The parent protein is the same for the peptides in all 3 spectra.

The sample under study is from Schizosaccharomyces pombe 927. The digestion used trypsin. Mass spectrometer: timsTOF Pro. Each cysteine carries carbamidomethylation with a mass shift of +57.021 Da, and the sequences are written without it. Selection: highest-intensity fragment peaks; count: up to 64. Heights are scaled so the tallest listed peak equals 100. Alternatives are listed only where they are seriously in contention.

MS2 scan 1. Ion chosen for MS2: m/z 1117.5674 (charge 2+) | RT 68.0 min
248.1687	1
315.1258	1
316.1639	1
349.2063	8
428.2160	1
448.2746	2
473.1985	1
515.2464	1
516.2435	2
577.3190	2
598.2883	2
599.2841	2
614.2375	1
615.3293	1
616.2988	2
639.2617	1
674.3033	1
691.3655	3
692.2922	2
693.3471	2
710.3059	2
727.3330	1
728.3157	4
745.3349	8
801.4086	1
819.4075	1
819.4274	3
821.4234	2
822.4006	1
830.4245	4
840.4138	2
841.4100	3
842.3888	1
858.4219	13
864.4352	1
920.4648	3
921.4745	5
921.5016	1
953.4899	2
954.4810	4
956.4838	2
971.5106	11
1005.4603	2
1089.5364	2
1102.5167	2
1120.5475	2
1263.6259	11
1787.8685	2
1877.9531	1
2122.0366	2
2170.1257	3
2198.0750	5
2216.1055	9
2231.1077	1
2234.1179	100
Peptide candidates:
* LNEASTELIM(ox)PVTQNEVTTK [99%]
Explained peaks:
349.2063 → y3
448.2746 → y4
577.3190 → y5
691.3655 → y6
819.4274 → y7
920.4648 → y8
1263.6259 → y11
1877.9531 → y17
428.2160 → b4
515.2464 → b5
616.2988 → b6
745.3349 → b7
858.4219 → b8
971.5106 → b9
801.4086 → y7-H2O
598.2883 → b6-H2O
727.3330 → b7-H2O
728.3157 → b7-NH3
840.4138 → b8-H2O
841.4100 → b8-NH3
953.4899 → b9-H2O
954.4810 → b9-NH3
830.4245 → a8
2234.1179 → p
473.1985 → int(TQNE)

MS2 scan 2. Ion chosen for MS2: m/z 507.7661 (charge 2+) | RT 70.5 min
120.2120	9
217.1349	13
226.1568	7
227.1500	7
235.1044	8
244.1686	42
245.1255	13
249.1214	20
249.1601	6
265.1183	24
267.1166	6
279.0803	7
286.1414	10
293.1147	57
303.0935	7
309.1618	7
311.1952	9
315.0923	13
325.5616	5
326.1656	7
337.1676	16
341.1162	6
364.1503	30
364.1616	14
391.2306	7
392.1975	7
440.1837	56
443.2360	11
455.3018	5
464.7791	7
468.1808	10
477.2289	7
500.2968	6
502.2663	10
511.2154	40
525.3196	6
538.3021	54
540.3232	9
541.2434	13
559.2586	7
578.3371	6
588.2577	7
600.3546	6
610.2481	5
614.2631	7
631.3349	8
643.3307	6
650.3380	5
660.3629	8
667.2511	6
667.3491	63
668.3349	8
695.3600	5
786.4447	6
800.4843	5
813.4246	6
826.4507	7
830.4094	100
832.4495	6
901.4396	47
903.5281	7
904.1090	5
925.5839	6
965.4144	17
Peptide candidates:
* LAYEFFPK [99%]
Explained peaks:
244.1686 → y2
391.2306 → y3
538.3021 → y4
667.3491 → y5
830.4094 → y6
901.4396 → y7
477.2289 → b4
226.1568 → y2-H2O
364.1503 → int(AYE)
392.1975 → int(FFP)
440.1837 → int(YEF)
511.2154 → int(AYEF)

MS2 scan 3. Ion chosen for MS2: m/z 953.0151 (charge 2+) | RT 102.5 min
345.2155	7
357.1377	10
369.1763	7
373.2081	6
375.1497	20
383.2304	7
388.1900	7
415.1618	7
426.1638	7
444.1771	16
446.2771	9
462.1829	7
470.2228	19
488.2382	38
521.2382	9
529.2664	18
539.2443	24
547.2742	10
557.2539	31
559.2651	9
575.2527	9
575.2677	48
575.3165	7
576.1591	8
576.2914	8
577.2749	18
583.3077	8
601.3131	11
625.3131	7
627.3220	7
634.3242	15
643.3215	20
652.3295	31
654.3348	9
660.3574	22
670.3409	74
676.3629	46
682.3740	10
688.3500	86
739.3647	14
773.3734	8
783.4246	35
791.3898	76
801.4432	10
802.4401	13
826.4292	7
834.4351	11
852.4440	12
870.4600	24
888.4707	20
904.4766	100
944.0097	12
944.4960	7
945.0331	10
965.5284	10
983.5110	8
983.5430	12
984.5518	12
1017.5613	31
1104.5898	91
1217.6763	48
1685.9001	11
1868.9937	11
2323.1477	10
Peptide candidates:
* LSTADSILSLIDTEALSR [99%]
Explained peaks:
446.2771 → y4
575.3165 → y5
676.3629 → y6
791.3898 → y7
904.4766 → y8
1017.5613 → y9
1104.5898 → y10
1217.6763 → y11
802.4401 → y15 2+
373.2081 → b4
488.2382 → b5
575.2677 → b6
688.3500 → b7
801.4432 → b8
888.4707 → b9
773.3734 → y7-H2O
470.2228 → b5-H2O
557.2539 → b6-H2O
670.3409 → b7-H2O
783.4246 → b8-H2O
870.4600 → b9-H2O
983.5430 → b10-H2O
345.2155 → a4
547.2742 → a6
660.3574 → a7
944.0097 → p-H2O 2+
944.4960 → p-NH3 2+
375.1497 → int(STAD)
984.5518 → b10-H2O isotope

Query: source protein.
Tripeptidyl-peptidase 2 homolog (tpp2, Q9UT05).

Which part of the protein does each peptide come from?
LAYEFFPK (121-128), LNEASTELIMPVTQNEVTTK (705-724), LSTADSILSLIDTEALSR (1057-1074).

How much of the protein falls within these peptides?
The coverage comes to 46 of 1218 residues, or 4%.